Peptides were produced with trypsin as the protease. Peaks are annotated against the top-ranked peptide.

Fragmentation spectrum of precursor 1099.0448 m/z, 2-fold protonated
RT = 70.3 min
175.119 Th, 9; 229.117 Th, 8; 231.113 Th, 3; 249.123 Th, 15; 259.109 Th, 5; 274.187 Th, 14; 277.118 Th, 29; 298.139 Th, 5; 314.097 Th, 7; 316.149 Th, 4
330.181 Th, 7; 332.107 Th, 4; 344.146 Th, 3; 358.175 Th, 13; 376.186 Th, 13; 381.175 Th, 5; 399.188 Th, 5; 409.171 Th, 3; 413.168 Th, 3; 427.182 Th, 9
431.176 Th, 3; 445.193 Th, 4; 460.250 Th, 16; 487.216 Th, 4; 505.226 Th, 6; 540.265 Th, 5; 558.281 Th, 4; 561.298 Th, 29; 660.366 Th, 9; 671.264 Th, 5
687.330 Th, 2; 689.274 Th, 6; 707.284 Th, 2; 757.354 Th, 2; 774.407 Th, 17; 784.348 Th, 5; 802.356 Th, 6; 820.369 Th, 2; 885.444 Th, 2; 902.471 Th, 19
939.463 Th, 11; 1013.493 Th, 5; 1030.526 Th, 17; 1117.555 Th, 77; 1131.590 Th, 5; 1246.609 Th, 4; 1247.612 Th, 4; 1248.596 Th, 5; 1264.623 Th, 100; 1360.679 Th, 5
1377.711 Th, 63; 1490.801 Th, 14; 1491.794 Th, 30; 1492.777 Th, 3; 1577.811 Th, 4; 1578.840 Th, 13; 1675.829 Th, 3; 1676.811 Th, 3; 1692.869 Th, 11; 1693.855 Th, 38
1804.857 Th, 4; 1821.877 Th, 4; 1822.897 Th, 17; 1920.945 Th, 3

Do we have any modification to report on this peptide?
Yes; deamidation on N5.

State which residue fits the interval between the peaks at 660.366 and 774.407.
The distance between the peaks is 114.041, which fits the residue mass of asparagine (N), 114.043.

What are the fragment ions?
  175.119 y1
  229.117 int. VE
  249.123 a2
  259.109 b2-H2O
  274.187 y2
  277.118 b2
  298.139 int. N[Deamidated]SI-H2O
  314.097 int. EN[Deamidated]S-H2O
  316.149 int. N[Deamidated]SI
  332.107 int. EN[Deamidated]S
  344.146 int. VEN[Deamidated]
  358.175 b3-H2O
  376.186 b3
  431.176 int. VEN[Deamidated]S
  445.193 int. EN[Deamidated]SI
  460.250 y4
  487.216 b4-H2O
  505.226 b4
  561.298 y5
  660.366 y6
  689.274 b6-H2O
  707.284 b6
  774.407 y7
  802.356 b7-H2O
  820.369 b7
  885.444 y8-NH3
  902.471 y8
  1013.493 y9-NH3
  1030.526 y9
  1117.555 y10
  1246.609 y11-H2O
  1247.612 y11-H2O M+1
  1264.623 y11
  1360.679 y12-NH3
  1377.711 y12
  1490.801 y13
  1577.811 y14
  1675.829 y15-NH3
  1804.857 y16-NH3
  1821.877 y16
  1920.945 y17

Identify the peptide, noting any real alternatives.
  EFVEN[Deamidated]SIIFSQQNVTGEVR: firm, 98%

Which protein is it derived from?
Argininosuccinate synthase (SMACR_05724, A0A8S9A3T6), residues 336 to 354.

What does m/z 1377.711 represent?
The peak at m/z 1377.711 is assigned to y12, which represents the last 12 residues (IFSQQNVTGEVR), charge 1+.